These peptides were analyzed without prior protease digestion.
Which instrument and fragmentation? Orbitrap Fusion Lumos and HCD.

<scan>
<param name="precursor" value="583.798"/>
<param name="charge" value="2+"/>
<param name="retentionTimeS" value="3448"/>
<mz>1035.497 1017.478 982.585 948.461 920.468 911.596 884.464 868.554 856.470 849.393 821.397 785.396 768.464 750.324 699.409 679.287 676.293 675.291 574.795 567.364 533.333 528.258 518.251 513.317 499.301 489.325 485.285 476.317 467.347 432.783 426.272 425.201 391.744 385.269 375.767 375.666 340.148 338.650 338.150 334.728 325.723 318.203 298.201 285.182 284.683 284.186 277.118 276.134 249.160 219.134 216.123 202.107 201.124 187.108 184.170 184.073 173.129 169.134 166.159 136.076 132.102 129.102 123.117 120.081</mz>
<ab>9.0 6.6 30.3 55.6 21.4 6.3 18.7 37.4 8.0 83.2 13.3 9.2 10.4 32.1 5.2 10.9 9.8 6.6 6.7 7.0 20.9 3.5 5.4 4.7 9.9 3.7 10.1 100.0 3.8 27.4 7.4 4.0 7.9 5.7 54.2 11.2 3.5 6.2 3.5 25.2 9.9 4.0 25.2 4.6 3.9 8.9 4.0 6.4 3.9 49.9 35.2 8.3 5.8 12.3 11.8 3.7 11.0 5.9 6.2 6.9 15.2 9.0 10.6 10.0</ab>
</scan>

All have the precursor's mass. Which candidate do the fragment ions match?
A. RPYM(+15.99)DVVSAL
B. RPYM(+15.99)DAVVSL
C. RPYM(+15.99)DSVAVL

Choice B, RPYM(+15.99)DAVVSL.

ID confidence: high
Peak assignments:
ion	m/z
y(1)	132.102
imm Y	136.076
y(2)-H2O	201.124
y(2)	219.134
y(3)	318.203
b(5)++	340.148
b(6)++	375.666
b(7)++	425.201
b(9)++	518.251
precursor-H2O++	574.795
b(5)	679.287
b(6)	750.324
b(7)-CH4SO	785.396
a(7)	821.397
b(7)	849.393
b(8)-CH4SO	884.464
a(8)	920.468
b(8)	948.461
b(9)-H2O	1017.478
b(9)	1035.497